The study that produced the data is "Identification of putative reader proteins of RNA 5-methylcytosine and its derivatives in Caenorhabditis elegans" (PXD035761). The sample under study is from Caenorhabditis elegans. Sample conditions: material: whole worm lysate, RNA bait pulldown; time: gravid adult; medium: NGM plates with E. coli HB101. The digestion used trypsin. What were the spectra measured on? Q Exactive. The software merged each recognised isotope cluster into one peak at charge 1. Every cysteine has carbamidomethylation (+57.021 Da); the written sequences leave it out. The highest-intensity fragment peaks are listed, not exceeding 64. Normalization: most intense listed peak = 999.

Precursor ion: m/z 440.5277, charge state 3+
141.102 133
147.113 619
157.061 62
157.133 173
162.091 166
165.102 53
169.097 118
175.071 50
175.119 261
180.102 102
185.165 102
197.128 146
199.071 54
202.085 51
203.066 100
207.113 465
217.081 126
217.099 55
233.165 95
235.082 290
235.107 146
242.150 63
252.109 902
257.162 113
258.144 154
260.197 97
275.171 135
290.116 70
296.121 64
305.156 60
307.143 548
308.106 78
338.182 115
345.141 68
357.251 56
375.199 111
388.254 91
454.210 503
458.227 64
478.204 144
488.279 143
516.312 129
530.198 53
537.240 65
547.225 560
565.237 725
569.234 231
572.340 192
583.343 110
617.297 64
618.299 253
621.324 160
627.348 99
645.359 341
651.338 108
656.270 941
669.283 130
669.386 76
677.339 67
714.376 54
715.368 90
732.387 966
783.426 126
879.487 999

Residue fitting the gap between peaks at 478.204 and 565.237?
A residue mass of 87.032, that of serine (S), matches the observed gap of 87.033.

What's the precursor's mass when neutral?
1318.561 Da = 3 × (m/z − 1.00728).

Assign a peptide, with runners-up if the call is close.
{"NHPESVSDFCK": "99%"}

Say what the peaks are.
147.113 → y1+
307.143 → y2+
454.210 → y3+
569.234 → y4+
656.270 → y5+
252.109 → b2+
478.204 → b4+
565.237 → b5+
290.116 → y2-NH3+
235.082 → b2-NH3+
547.225 → b5-H2O+
537.240 → a5+
175.071 → internal-SD-CO
199.071 → internal-ES-H2O
203.066 → internal-SD
217.081 → internal-ES
308.106 → internal-FC

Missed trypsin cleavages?
No.

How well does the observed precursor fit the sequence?
Calculation gives m/z 440.5277, hence an error of +0.1 ppm.